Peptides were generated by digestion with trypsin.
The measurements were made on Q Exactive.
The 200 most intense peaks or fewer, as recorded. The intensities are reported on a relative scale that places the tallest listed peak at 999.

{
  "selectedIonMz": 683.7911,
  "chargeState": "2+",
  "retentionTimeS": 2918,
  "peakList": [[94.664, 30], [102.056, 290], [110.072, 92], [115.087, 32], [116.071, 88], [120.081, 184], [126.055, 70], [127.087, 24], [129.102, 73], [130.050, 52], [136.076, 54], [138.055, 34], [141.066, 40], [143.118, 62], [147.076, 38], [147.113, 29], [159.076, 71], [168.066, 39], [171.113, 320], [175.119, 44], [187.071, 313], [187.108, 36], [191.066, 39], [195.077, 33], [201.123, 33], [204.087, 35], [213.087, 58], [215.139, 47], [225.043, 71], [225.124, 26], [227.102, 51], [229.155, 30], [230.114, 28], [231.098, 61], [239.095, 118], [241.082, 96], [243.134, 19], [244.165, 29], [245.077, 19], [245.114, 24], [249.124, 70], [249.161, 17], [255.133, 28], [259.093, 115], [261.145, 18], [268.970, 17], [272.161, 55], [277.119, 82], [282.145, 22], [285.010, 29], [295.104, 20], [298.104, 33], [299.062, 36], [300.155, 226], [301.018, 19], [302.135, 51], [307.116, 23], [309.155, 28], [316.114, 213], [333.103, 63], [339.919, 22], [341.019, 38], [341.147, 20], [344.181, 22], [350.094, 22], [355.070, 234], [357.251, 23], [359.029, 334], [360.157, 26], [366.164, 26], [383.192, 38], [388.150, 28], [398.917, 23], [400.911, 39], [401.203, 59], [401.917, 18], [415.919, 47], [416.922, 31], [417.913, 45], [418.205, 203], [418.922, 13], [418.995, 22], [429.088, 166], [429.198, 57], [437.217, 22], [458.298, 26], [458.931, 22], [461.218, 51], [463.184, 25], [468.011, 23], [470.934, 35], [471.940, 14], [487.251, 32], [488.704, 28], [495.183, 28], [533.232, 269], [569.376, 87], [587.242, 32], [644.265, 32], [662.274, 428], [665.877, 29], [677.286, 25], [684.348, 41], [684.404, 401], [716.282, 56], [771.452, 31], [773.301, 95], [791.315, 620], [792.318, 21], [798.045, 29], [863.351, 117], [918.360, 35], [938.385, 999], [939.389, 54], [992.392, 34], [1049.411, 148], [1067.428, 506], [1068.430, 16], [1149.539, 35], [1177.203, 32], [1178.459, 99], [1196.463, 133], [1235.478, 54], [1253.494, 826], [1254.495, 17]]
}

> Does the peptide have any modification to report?
No, none to report.

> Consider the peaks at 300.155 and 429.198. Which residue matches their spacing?
Gap: 129.043 | Match: glutamate (E) | Residue mass: 129.043

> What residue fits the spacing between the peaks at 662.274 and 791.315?
Subtraction gives 129.041, which matches the residue mass of glutamate (E) (129.043).

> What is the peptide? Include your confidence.
LGEEFEEDRADG
Est. probability: 99%

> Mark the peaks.
102.056 immonium E, 120.081 immonium F, 143.118 a_2, 159.076 internal-GE-28, 171.113 b_2, 187.071 internal-GE, 191.066 y_2, 231.098 internal-EE-28, 241.082 internal-EE-18, 245.077 internal-ED, 249.124 internal-EF-28, 259.093 internal-EE, 272.161 a_3, 277.119 internal-EF, 282.145 b_3-18, 298.104 internal-GEE-18, 300.155 b_3, 316.114 internal-GEE, 401.203 a_4, 418.205 y_4, 429.198 b_4, 463.184 internal-GEEF, 533.232 y_5, 644.265 y_6-18, 662.274 y_6, 773.301 y_7-18, 791.315 y_7, 792.318 y_7 iso1, 938.385 y_8, 939.389 y_8 iso1, 1049.411 y_9-18, 1067.428 y_9, 1068.430 y_9 iso1, 1178.459 y_10-18, 1196.463 y_10, 1235.478 y_11-18, 1253.494 y_11, 1254.495 y_11 iso1